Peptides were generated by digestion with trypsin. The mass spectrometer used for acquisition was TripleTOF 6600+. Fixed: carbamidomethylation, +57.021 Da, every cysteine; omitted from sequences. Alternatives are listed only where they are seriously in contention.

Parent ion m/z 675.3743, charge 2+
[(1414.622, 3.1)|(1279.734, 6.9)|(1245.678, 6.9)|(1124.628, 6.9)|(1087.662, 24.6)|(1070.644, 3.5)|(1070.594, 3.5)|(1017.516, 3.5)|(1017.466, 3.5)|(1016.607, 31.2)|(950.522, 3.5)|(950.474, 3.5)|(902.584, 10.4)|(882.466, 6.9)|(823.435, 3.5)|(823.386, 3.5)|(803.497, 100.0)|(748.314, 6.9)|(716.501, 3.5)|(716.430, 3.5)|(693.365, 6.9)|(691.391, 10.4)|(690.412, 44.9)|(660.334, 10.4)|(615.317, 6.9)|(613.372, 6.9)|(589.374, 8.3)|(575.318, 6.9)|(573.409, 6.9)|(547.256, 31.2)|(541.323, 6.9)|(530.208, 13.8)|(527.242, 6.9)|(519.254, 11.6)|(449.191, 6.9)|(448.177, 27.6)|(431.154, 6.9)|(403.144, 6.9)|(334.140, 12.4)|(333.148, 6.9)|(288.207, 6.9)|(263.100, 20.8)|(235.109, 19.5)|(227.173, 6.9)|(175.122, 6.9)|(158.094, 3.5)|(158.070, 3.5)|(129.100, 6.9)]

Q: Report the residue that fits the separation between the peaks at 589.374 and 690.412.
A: The gap comes to 101.038. The residue that fits is threonine (T), residue mass 101.048.

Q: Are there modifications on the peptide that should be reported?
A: Negative.

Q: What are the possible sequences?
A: DFANVITSTLLR (very strong, 99%)

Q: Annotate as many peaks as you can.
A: 803.50 y_7; 690.41 y_6; 547.26 b_5; 1016.61 y_9; 448.18 b_4; 1087.66 y_10; 263.10 b_2; 235.11 a_2; 334.14 b_3; 519.25 a_5; 660.33 b_6; 902.58 y_8; 589.37 y_5; 175.12 y_1; 288.21 y_2; 431.15 b_4-NH3; 158.09 y_1-NH3

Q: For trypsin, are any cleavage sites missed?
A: No.

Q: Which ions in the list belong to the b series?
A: b2, b3, b4, b5 and b6.

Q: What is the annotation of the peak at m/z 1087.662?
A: m/z 1087.662 is labelled y_10, which refers to the last 10 residues (ANVITSTLLR), charge 1+.

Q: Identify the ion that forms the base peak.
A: Ion: y_7. m/z: 803.497. Corresponds to the last 7 residues (ITSTLLR), charge 1+.